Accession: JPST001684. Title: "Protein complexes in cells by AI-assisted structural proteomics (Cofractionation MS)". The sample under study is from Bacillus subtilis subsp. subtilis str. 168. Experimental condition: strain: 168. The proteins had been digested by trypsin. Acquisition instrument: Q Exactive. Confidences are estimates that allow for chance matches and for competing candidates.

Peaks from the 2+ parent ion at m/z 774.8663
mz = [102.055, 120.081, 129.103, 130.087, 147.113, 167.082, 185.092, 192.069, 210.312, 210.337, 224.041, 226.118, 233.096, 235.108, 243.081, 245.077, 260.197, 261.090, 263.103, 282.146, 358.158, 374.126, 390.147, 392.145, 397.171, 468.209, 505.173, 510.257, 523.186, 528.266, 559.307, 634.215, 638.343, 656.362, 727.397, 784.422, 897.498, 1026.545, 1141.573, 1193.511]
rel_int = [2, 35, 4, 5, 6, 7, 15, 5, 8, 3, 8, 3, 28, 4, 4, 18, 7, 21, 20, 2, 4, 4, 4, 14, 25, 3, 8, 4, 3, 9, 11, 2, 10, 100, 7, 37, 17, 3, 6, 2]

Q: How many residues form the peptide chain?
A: It contains 14 residues.

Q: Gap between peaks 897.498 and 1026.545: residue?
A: Difference 129.047, in line with glutamate (E) (residue mass 129.043).

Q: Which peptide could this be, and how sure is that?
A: EMFDELGAPPSDIK - 99%

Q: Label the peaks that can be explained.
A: {"102.055": "a1", "120.081": "immonium F", "129.103": "y1-H2O", "130.087": "y1-NH3", "147.113": "y1", "167.082": "int. PS-H2O", "185.092": "int. PS", "226.118": "int. GAP", "233.096": "a2", "235.108": "int. FD-CO", "243.081": "b2-H2O", "245.077": "int. DE", "260.197": "y2", "261.090": "b2", "263.103": "int. FD", "282.146": "int. PPS", "358.158": "int. DEL", "390.147": "b3-H2O", "392.145": "int. FDE", "397.171": "int. PPSD", "505.173": "b4-H2O", "510.257": "int. PPSDI", "523.186": "b4", "559.307": "y5", "634.215": "b5-H2O", "638.343": "y6-H2O", "656.362": "y6", "727.397": "y7", "784.422": "y8", "897.498": "y9", "1026.545": "y10", "1141.573": "y11"}

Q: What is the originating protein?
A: 2-oxoglutarate dehydrogenase E1 component (odhA, P23129), residues 43 to 56.

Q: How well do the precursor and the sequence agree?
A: Error in ppm: +0.2 (calculated m/z 774.8662).

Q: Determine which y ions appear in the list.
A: y1, y2, y5, y6, y7, y8, y9, y10 and y11.